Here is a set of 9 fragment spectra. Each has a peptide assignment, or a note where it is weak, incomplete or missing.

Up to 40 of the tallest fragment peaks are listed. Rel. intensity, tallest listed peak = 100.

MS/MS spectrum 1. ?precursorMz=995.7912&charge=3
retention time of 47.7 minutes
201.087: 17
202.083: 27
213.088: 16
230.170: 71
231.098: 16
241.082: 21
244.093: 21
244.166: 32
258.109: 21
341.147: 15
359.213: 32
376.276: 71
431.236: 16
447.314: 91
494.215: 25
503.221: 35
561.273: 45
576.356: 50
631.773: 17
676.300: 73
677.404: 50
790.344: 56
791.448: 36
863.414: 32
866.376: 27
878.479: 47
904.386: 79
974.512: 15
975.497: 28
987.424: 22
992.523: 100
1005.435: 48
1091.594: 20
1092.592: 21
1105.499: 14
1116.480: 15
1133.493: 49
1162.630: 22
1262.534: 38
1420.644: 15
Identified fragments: 376.28 y1 +K(+229.16) | 447.31 y2 +A | 576.36 y3 +E | 677.40 y4 +T | 791.45 y5 +N | 878.48 y6 +S | 992.52 y7 +N | 1091.59 y8 +V | 1162.63 y9 +A | 359.21 b1 +(+229.16)-E | 561.27 b3 +SD | 676.30 b4 +D | 790.34 b5 +N | 904.39 b6 +N | 1005.44 b7 +T | 1133.49 b8 +Q | 1262.53 b9 +E | 974.51 y7-18 | 975.50 y7-17 | 987.42 b7-18 | 1105.50 a8 | 201.09 int. EA | 202.08 int. SN | 213.09 int. ET-18 | 231.10 int. ET | 244.09 int. NE | 258.11 int. QE | 230.17 whole tag | 1092.59 y8 iso1
Possible peptides:
1) (+229.16)-ESDDNNTQETSNEEAVNSNTEAK(+229.16) picked at isotope +1 (confidence 0.95)
PTMs: a TMT 6/10/11-plex tag on the N-terminus and a TMT 6/10/11-plex tag on K23 | Theoretical neutral mass: 2983.3532 Da | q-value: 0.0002 | Organism: Drosophila melanogaster | Residues the ladder does not order: S2-D3, T10-E14

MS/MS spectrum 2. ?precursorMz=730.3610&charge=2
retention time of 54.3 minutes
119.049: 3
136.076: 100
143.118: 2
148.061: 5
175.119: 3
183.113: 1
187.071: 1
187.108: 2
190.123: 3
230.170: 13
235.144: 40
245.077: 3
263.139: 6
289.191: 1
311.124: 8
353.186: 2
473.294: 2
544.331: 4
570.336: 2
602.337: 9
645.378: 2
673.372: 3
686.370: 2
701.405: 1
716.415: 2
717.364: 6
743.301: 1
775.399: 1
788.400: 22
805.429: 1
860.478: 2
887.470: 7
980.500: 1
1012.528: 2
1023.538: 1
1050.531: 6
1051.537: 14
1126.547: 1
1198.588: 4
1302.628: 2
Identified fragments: 148.06 y1 +E | 311.12 y2 +Y | 1126.55 y7 | 263.14 b2 +YV | 1050.53 b7 | 235.14 a2 | 187.07 int. AD | 245.08 int. ED | 473.29 int. DK(+229.16) | 544.33 int. ADK(+229.16) | 602.34 int. DK(+229.16)E | 673.37 int. ADK(+229.16)E | 701.41 int. K(+229.16)EDV | 717.36 int. DK(+229.16)ED | 136.08 Imm-Y | 230.17 whole tag
Possible peptides:
1) YVADK(+229.16)EDVYE (confidence 0.60)

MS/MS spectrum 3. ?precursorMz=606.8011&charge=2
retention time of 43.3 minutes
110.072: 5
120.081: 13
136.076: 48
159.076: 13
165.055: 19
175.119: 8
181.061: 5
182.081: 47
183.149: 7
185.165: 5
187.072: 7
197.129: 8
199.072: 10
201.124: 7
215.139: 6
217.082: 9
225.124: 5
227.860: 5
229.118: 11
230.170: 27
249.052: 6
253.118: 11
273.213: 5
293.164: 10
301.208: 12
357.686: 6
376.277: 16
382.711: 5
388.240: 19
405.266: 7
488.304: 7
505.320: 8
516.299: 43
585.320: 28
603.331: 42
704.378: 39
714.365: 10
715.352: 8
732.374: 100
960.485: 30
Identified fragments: 182.08 y1 +Y | 253.12 y2 +A | 301.21 b1 +(+229.16)-A | 388.24 b2 +S | 516.30 b3 +Q | 603.33 b4 +S | 732.37 b5 +E | 960.49 b7 +ID | 585.32 b4-18 | 714.37 b5-18 | 715.35 b5-17 | 273.21 a1 | 488.30 a3 | 704.38 a5 | 159.08 int. DA-28 | 187.07 int. DA | 199.07 int. SE-18 | 201.12 int. ID-28 | 217.08 int. SE | 229.12 int. ID | 136.08 Imm-Y | 230.17 whole tag
Possible peptides:
1) (+229.16)-ASQSEIDAY (confidence 0.99)
PTMs: a TMT 6/10/11-plex tag on the N-terminus | Theoretical neutral mass: 1211.5873 Da | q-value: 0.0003 | Organism: Drosophila melanogaster | Residues the ladder does not order: I6-D7

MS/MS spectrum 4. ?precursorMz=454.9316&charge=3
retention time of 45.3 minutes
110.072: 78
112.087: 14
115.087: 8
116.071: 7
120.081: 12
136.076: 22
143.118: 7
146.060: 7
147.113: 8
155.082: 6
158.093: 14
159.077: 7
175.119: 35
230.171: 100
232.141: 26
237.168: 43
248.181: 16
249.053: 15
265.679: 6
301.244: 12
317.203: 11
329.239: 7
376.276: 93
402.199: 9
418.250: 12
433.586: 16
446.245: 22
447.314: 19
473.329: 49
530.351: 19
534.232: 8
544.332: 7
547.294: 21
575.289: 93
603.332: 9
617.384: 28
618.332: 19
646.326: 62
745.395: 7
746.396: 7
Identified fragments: 376.28 y1 +K(+229.16) | 473.33 y2 +P | 237.17 y2^2 | 530.35 y3 +G | 265.68 y3^2 | 617.38 y4 +S | 317.20 b1 +(+229.16)-S | 446.25 b2 +E | 575.29 b3 +E | 646.33 b4 +A | 745.40 b5 +V | 418.25 a2 | 547.29 a3 | 618.33 a4 | 155.08 int. GP | 230.17 whole tag | 746.40 b5 iso1
Possible peptides:
1) (+229.16)-SEEAVSGPK(+229.16) picked at isotope +1 (confidence 0.90)
PTMs: a TMT 6/10/11-plex tag on the N-terminus and a TMT 6/10/11-plex tag on K9 | Theoretical neutral mass: 1360.7604 Da | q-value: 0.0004 | Organism: Drosophila melanogaster | Residues the ladder does not order: none

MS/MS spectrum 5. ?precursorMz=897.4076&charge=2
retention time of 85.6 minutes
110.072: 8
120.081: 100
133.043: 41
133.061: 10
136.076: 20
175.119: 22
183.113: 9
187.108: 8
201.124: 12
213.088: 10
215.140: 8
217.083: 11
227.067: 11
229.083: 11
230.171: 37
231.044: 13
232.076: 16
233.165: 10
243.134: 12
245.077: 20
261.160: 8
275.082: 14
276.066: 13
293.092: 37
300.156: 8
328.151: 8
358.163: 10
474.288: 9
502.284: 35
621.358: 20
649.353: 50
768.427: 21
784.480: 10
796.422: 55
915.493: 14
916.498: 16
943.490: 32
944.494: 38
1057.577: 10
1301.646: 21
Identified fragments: 133.06 y1 +N | 293.09 y2 +C(+57.02) | 502.28 b3 +(+229.16)-SGQ | 649.35 b4 +F | 796.42 b5 +F | 943.49 b6 +F | 275.08 y2-18 | 276.07 y2-17 | 474.29 a3 | 621.36 a4 | 768.43 a5 | 915.49 a6 | 215.14 int. LE-28 | 217.08 int. ED-28 | 227.07 int. ED-18 | 232.08 int. AC(+57.02) | 233.17 int. FL-28 | 243.13 int. LE | 245.08 int. ED | 261.16 int. FL | 358.16 int. LED | 120.08 Imm-F | 133.04 Imm-C(cam) | 230.17 whole tag | 916.50 a6 iso1 | 944.49 b6 iso1
Possible peptides:
1) (+229.16)-SGQFFFLEDEAC(+57.02)N picked at isotope +1 (confidence 0.99)
PTMs: a TMT 6/10/11-plex tag on the N-terminus and carbamidomethylation on C12 | Theoretical neutral mass: 1791.7977 Da | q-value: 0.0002 | Organism: Drosophila melanogaster | Residues the ladder does not order: S1-Q3, L7-A11

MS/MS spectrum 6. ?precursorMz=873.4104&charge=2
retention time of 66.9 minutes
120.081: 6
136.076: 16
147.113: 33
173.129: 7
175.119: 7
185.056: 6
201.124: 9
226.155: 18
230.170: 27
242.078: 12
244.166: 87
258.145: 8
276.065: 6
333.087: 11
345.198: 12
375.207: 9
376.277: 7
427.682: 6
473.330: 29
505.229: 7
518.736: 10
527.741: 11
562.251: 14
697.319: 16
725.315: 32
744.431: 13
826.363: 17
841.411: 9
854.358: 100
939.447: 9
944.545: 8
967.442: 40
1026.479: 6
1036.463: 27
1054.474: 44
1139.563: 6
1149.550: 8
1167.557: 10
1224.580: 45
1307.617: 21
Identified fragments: 376.28 y1 +K(+229.16) | 473.33 y2 +P | 276.07 b2 +DC(+57.02) | 333.09 b3 +G | 744.43 y5-64 | 944.55 y7-64 | 841.41 parent-64^2 | 136.08 Imm-Y | 230.17 whole tag
Possible peptides:
1) DC(+57.02)GYEISLGMM(+15.99)PK(+229.16) (confidence 0.15)
2) DC(+57.02)GYEISLGM(+15.99)MPK(+229.16) (confidence 0.15)
The doubt is over which residue is modified.

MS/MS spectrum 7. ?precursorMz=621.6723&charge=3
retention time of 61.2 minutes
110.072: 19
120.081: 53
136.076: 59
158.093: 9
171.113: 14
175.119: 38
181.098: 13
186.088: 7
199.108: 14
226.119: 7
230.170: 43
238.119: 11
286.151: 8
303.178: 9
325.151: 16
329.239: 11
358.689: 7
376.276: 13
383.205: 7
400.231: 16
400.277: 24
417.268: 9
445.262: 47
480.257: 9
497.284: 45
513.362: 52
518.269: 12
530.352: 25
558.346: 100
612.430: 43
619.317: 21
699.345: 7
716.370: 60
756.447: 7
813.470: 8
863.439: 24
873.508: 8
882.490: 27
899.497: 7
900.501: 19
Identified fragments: 175.12 y1 +R | 303.18 y2 +Q | 518.27 y4 +SQ | 619.32 y5 +T | 716.37 y6 +P | 358.69 y6^2 | 863.44 y7 +F | 445.26 b3 +(+229.16)-GGT | 558.35 b4 +L | 756.45 b6 +PT | 813.47 b7 +G | 900.50 b8 +S | 158.09 y1-17 | 286.15 y2-17 | 699.35 y6-17 | 882.49 b8-18 | 417.27 a3 | 530.35 a4 | 171.11 int. PT-28 | 181.10 int. PT-18 | 199.11 int. PT | 120.08 Imm-F | 230.17 whole tag
Possible peptides:
1) (+229.16)-GGTLPTGSVFPTSQQR picked at isotope +1 (confidence 0.99)
PTMs: a TMT 6/10/11-plex tag on the N-terminus | Theoretical neutral mass: 1860.9897 Da | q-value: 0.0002 | Organism: Drosophila melanogaster | Residues the ladder does not order: G1-T3, P5-T6, S13-Q14

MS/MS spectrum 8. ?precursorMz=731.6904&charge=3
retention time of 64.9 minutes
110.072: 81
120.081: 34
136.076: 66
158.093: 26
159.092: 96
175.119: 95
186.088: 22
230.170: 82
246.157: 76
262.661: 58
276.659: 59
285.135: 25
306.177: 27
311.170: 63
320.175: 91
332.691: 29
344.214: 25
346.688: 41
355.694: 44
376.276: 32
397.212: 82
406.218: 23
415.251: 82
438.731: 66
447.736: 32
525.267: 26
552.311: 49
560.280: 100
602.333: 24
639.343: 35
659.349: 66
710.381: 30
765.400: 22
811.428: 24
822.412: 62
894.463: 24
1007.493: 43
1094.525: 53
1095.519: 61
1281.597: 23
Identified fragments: 175.12 y1 +R | 246.16 y2 +A | 560.28 y6 | 659.35 y7 +V | 822.41 y8 +Y | 1007.49 y10 +GQ | 1094.53 y11 +S | 344.21 b1 +(+229.16)-N | 415.25 b2 +A | 552.31 b3 +H | 276.66 b3^2 | 639.34 b4 +S | 320.18 b4^2 | 710.38 b5 +A | 355.69 b5^2 | 811.43 b6 +T | 406.22 b6^2 | 158.09 y1-17 | 311.17 b4-18^2 | 346.69 b5-18^2 | 397.21 b6-18^2 | 894.46 b7-18 | 447.74 b7-18^2 | 186.09 int. GQ | 110.07 Imm-H | 136.08 Imm-Y | 159.09 Imm-W | 230.17 whole tag
Possible peptides:
1) (+229.16)-NAHSATTWSGQYVGGAEAR picked at isotope +1 (confidence 0.45)
2) (+229.16)-NAHSATTWSGQ(+0.98)YVGGAEAR (confidence 0.05)
The extra dalton could be deamidation or an isotope peak.

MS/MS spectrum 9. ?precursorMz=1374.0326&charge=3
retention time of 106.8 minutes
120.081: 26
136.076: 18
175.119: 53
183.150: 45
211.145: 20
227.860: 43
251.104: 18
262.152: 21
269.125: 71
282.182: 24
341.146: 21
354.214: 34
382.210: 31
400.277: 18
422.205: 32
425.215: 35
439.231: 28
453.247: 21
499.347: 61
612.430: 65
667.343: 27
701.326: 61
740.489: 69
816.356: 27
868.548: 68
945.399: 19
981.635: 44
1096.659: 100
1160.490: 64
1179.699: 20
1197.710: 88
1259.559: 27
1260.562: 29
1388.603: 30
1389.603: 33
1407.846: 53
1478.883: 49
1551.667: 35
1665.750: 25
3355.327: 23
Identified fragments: 175.12 y1 +R | 425.22 y3 +SY | 701.33 y5 +FE | 816.36 y6 +D | 945.40 y7 +E | 1160.49 y9 +SQ | 1259.56 y10 +V | 1388.60 y11 +E | 1551.67 y12 +Y | 400.28 b2 +(+229.16)-LG | 499.35 b3 +V | 612.43 b4 +L | 740.49 b5 +Q | 868.55 b6 +Q | 981.64 b7 +L | 1096.66 b8 +D | 1197.71 b9 +T | 1407.85 b11 +PI | 1478.88 b12 +A | 1179.70 b9-18 | 183.15 int. PI-28 | 211.15 int. PI | 251.10 int. SY | 269.13 int. PGN | 282.18 int. PIA | 382.21 int. PGNI | 439.23 int. PGNIG | 120.08 Imm-F | 136.08 Imm-Y | 1260.56 y10 iso1 | 1389.60 y11 iso1
Possible peptides:
1) (+229.16)-LGVLQQLDTPIAPGNIGIDYFLYEVSQEDFESYR picked at isotope +1 (confidence 0.98)
PTMs: a TMT 6/10/11-plex tag on the N-terminus | Theoretical neutral mass: 4118.0727 Da | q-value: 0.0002 | Organism: Drosophila melanogaster | Residues the ladder does not order: L1-G2, P10-I11, P13-L22, S26-Q27, F30-E31, S32-Y33

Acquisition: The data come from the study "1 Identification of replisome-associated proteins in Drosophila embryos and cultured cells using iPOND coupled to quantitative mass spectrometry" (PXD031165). Sample species: Drosophila melanogaster. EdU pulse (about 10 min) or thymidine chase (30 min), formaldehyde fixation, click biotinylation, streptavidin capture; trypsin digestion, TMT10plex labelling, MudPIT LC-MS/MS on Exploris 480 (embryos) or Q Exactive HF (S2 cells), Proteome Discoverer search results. Sample details: extract: iPOND streptavidin pull-down of EdU-labelled nascent chromatin; multiplexed conditions: EdU pulse and thymidine chase replicates. Cleaved with trypsin. Peptides were fragmented with HCD.